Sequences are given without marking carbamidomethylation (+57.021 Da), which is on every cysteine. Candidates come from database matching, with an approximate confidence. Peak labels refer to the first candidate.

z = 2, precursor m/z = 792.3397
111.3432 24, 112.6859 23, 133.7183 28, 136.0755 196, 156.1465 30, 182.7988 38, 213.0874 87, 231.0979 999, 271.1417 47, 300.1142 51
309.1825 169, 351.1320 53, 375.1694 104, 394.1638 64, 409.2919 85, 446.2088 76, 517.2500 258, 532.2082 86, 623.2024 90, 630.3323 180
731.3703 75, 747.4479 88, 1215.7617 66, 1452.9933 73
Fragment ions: immonium Y 136.0755, y2-H2O 213.0874, y2 231.0979, QAA internal 271.1417, b3 375.1694, y3 394.1638, b4 446.2088, b5 517.2500, b6 630.3323, b7 731.3703
Plausible peptides:
1. M[+15.9949]VQAALTPDSCYPD (confidence 0.99)
PTMs: oxidation on M1 | Molecular formula: C66H102N16O25S2 | Error: +0.3 ppm | Backbone bonds with an ion: 7 of 13 | Precursor neutral mass: 1582.665 Da | Stretches of unproven order: M1-Q3, P8-C11, P13-D14

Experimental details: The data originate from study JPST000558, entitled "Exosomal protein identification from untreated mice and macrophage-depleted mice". The sample was obtained from Mus musculus. The sample: material: plasma-derived exosomes; treatment: untreated. Enzymatic digestion was performed using trypsin. Data acquired on Q Exactive.